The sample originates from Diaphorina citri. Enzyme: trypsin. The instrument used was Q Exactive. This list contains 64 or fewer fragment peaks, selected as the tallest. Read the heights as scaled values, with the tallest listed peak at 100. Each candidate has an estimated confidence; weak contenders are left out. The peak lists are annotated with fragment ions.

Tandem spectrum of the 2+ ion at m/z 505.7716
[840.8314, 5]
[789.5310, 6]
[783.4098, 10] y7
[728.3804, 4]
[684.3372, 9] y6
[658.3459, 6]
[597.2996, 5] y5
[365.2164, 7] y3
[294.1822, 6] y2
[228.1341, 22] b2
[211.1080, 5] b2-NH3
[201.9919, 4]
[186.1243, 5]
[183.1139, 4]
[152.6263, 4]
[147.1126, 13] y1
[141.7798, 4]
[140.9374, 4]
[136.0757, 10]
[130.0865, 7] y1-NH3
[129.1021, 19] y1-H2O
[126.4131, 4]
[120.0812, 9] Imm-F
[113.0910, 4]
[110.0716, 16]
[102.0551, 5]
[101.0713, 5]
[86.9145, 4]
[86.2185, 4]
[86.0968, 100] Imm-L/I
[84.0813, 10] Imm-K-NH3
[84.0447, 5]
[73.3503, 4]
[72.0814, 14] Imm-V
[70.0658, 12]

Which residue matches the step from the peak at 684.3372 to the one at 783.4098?
Gap 99.0726: valine (V), residue mass 99.0684.

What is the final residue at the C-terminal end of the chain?
The residue is lysine (K).

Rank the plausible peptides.
- INVSTMAFK (99%)

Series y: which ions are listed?
y1, y2, y3, y5, y6 and y7.

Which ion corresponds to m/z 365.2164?
The signal at m/z 365.2164 is annotated y3: the last 3 residues (AFK), charge 1+.